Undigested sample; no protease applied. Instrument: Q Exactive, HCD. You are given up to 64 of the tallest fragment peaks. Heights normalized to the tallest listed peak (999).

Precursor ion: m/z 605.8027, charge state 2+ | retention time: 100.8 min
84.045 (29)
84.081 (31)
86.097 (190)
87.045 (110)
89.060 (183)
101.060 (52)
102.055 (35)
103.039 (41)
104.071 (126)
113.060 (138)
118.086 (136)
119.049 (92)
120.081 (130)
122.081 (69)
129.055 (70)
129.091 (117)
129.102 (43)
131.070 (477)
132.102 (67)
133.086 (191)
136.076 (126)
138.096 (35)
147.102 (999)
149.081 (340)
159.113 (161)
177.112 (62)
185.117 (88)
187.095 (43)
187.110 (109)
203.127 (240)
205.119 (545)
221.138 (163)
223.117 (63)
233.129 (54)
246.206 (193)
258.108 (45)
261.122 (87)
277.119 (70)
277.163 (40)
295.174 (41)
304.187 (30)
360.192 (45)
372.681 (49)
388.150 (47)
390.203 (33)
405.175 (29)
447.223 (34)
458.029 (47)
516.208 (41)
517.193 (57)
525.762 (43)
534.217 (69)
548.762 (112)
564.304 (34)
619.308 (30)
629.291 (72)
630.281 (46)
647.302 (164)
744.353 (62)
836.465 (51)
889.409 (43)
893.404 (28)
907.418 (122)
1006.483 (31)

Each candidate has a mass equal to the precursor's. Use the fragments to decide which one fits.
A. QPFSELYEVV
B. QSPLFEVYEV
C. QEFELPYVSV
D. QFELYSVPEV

It is C, QEFELPYVSV. b and y ions matched to peaks: 1 for A, 1 for B, 11 for C and 2 for D.

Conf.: firm, 99%
Assigned peaks: E-H2O immonium (84.045) | L/I immonium (86.097) | E immonium (102.055) | y1 (118.086) | F immonium (120.081) | Y immonium (136.076) | y2-H2O (187.110) | y2 (205.119) | b2 (258.108) | y3 (304.187) | int PYV (360.192) | b3-NH3 (388.150) | int FEL (390.203) | b3 (405.175) | int PYVS (447.223) | b4-H2O (516.208) | b4-NH3 (517.193) | b4 (534.217) | y5 (564.304) | a5 (619.308) | b5-H2O (629.291) | b5-NH3 (630.281) | b5 (647.302) | b6 (744.353) | b7-H2O (889.409) | b7 (907.418) | b8 (1006.483)